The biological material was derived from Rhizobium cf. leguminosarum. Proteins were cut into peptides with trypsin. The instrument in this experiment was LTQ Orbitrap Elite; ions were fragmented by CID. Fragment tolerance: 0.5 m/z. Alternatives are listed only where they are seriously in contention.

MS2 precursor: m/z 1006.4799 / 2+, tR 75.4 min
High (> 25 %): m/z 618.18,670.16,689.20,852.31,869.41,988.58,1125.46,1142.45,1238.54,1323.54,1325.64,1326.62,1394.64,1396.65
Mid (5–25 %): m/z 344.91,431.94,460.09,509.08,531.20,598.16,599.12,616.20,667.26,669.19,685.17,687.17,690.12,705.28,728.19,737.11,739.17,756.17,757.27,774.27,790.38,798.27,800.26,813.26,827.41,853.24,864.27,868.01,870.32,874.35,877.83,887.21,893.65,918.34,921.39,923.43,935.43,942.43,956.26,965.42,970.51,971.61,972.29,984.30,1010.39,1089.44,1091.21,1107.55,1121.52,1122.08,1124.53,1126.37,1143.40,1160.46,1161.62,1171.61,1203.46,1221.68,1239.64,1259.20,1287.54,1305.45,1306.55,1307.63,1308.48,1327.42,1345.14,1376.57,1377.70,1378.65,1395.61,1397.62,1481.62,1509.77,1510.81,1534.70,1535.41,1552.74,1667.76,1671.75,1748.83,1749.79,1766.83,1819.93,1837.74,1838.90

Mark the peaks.
| m/z | ion |
|---|---|
| 460.09 | y4 |
| 531.20 | y5 +A |
| 618.18 | y6 +S |
| 689.20 | y7 +A |
| 852.31 | y8 +Y |
| 923.43 | y9 +A |
| 1010.39 | y10 +S |
| 1125.46 | y11 +D |
| 1238.54 | y12 +L |
| 1325.64 | y13 +S |
| 1396.65 | y14 +A |
| 1509.77 | y15 +L |
| 1667.76 | y17 +SA |
| 616.20 | b6 |
| 687.17 | b7 +A |
| 774.27 | b8 +S |
| 1089.44 | b11 +LDS |
| 1160.46 | b12 +A |
| 1323.54 | b13 +Y |
| 1394.64 | b14 +A |
| 1481.62 | b15 +S |
| 1552.74 | b16 +A |
| 1766.83 | b18 +DV |
| 1837.74 | b19 +A |
| 1107.55 | y11-H2O |
| 1307.63 | y13-H2O |
| 1378.65 | y14-H2O |
| 598.16 | b6-H2O |
| 669.19 | b7-H2O |
| 670.16 | b7-NH3 |
| 756.17 | b8-H2O |
| 869.41 | b9-H2O |
| 1142.45 | b12-H2O |
| 1305.45 | b13-H2O |
| 1376.57 | b14-H2O |
| 1534.70 | b16-H2O |
| 1748.83 | b18-H2O |
| 690.12 | y7 isotope |
| 853.24 | y8 isotope |
| 1126.37 | y11 isotope |
| 1143.40 | b12-H2O isotope |
| 1161.62 | b12 isotope |
| 1239.64 | y12 isotope |
| 1308.48 | y13-H2O isotope |
| 1326.62 | y13 isotope |
| 1377.70 | b14-H2O isotope |
| 1395.61 | b14 isotope |
| 1397.62 | y14 isotope |
| 1510.81 | y15 isotope |
| 1838.90 | b19 isotope |

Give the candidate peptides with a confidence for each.
NTESALASLDSAYASADVAR - 0.99